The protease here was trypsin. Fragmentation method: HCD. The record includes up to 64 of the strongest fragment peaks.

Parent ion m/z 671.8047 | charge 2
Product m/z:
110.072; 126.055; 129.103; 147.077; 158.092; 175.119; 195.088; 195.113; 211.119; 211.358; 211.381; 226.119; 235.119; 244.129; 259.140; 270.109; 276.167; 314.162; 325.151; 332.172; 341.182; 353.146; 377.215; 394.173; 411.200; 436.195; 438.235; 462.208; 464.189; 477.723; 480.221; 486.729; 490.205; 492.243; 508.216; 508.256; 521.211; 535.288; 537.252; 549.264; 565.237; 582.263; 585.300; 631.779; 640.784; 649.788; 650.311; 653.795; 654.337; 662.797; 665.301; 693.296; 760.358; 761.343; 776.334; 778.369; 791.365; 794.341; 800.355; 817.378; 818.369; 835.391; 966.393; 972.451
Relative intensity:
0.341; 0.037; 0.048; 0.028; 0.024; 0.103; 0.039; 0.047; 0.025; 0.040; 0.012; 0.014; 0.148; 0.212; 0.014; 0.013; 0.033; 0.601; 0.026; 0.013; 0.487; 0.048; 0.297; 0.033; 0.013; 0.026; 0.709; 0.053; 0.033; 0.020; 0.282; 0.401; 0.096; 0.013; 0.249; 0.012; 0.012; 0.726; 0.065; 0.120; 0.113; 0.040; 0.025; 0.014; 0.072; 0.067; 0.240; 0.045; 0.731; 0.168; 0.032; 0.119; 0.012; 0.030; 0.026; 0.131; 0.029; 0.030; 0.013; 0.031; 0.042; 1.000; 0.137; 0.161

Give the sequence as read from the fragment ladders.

The precursor m/z of 671.8047 at charge 2+ translates to a neutral mass of 1341.595 Da.

In the y series, reading runs from the C-terminus and begins at water plus a proton (19.018):
y1 175.119: +156.101 = R
y2 276.167: +101.048 = T
y3 377.215: +101.048 = T
y4 492.243: +115.028 = D
y5 549.264: +57.021 = G
y6 650.311: +101.047 = T
y7 778.369: +128.058 = Q
y8 835.391: +57.022 = G
y9 972.451: +137.060 = H
End of the y ladder to MH+: 370.15 = a stretch that the mass alone does not identify

The b ions, taken from the N-terminus, build up from a proton (1.007):
b? 270.109: +269.102 = a stretch that the mass alone does not identify
b? 508.216: +238.107 = possibly H + T (order not shown)
b? 565.237: +57.021 = G
b? 693.296: +128.059 = Q
b? 794.341: +101.045 = T
b? 966.393: +172.052 = possibly D + G (order not shown)
From the last b ion to the whole peptide (MH+ - H2O): 358.20 = a stretch that the mass alone does not identify

Between the cleavages of b 270.109 and y 972.451, by the precursor mass: 101.05 = T

Putting the steps together: [269.102 Da]THGQTGDTTR. This is not a full sequence.

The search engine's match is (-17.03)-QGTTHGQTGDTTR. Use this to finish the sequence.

269.102 Da is (-17.03)-QGT, whose residues add up to 269.101.
The whole peptide comes to 1341.591 Da, against 1341.595 measured.

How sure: very strong, 99%
Identified fragments: 835.391 is y8, 486.729 is y9^2+, 110.072 is immonium H, 377.215 is y3, 480.221 is a5, 508.216 is b5, 650.311 is y6, 662.797 is prec-H2O^2+, 972.451 is y9, 966.393 is b10, 778.369 is y7, 549.264 is y5, 693.296 is b7, 565.237 is b6, 175.119 is y1, 490.205 is b5-H2O, 537.252 is y10^2+, 353.146 is b4-H2O, 818.369 is y8-NH3, 195.088 is HG internal, 276.167 is y2, 665.301 is a7, 817.378 is y8-H2O, 794.341 is b8, 761.343 is y7-NH3, 776.334 is b8-H2O, 158.092 is y1-NH3, 477.723 is y9-H2O^2+, 259.140 is y2-NH3, 492.243 is y4, 270.109 is b3, 760.358 is y7-H2O